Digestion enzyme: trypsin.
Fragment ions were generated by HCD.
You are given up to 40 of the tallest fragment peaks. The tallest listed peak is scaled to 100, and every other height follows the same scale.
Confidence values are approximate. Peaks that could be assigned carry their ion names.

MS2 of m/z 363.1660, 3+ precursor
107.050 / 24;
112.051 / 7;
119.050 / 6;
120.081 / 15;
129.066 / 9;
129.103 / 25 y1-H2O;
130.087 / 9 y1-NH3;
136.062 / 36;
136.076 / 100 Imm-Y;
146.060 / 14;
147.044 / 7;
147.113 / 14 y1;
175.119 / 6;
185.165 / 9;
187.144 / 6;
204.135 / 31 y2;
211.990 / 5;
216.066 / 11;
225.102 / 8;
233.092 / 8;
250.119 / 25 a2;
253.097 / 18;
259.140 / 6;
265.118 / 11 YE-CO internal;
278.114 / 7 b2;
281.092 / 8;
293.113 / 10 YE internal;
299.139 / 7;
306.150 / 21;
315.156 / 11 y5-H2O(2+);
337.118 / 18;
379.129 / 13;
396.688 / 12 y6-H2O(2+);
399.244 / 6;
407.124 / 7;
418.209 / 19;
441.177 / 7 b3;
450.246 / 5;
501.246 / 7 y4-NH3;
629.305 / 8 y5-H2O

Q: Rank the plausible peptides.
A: NYYEQWGK, 0.95

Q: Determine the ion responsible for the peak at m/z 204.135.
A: For m/z 204.135, the assignment is y2: the last 2 residues (GK), charge 1+.

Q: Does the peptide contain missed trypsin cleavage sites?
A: None.

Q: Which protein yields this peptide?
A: Heterogeneous nuclear ribonucleoproteins A2/B1 (Hnrnpa2b1, O88569), residues 39 to 46.

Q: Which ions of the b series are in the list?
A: b2 and b3.